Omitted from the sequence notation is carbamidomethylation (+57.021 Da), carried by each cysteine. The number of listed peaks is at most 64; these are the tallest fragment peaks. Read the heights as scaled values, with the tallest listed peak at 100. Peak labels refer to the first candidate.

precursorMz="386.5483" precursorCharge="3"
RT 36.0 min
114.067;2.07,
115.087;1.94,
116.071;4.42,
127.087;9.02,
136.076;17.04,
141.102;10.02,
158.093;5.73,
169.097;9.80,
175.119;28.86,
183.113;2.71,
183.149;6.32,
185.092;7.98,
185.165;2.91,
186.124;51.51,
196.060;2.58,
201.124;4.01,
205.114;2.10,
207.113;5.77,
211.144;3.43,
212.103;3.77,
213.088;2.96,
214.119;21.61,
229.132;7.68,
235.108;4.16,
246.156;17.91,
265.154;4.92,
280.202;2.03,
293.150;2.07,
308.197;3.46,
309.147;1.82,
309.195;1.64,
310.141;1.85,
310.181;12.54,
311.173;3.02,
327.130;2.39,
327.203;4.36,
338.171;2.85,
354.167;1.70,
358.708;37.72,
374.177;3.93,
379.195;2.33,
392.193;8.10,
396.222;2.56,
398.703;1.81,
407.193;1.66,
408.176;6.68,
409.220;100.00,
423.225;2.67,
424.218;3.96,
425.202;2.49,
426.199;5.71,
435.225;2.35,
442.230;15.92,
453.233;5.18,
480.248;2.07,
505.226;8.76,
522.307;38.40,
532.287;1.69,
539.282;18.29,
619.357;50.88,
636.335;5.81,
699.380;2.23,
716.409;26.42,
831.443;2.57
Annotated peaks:
| m/z | ion |
|---|---|
| 175.119 | y1 |
| 246.156 | y2 |
| 409.220 | y3 |
| 205.114 | y3++ |
| 522.307 | y4 |
| 619.357 | y5 |
| 310.181 | y5++ |
| 716.409 | y6 |
| 358.708 | y6++ |
| 831.443 | y7 |
| 214.119 | b2 |
| 327.203 | b3 |
| 442.230 | b4 |
| 539.282 | b5 |
| 636.335 | b6 |
| 158.093 | y1-NH3 |
| 229.132 | y2-NH3 |
| 392.193 | y3-NH3 |
| 699.380 | y6-NH3 |
| 309.195 | b3-H2O |
| 424.218 | b4-H2O |
| 425.202 | b4-NH3 |
| 186.124 | a2 |
| 183.149 | PI-CO internal |
| 185.092 | DP-CO internal |
| 207.113 | YA-CO internal |
| 211.144 | PI internal |
| 213.088 | DP internal |
| 235.108 | YA internal |
| 308.197 | PPI internal |
| 310.141 | DPP internal |
| 423.225 | IDPP internal |
| 136.076 | imm. Y |
Best hit: NVIDPPIYAR
Posterior probability: 99%
Also possible: none close
Molecular formula: C53H84N14O15
Theoretical neutral mass: 1156.6241 Da
Precursor mass error: -0.9 ppm
Share of listed intensity explained: 81%
Backbone bonds with an ion: 8 of 9
Species: Homo sapiens
Observed mass: 1156.623 Da
Residues whose order the peaks leave open: N1-V2

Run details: Species sampled: Homo sapiens. The proteins were cleaved with trypsin. The fragmentation method was HCD.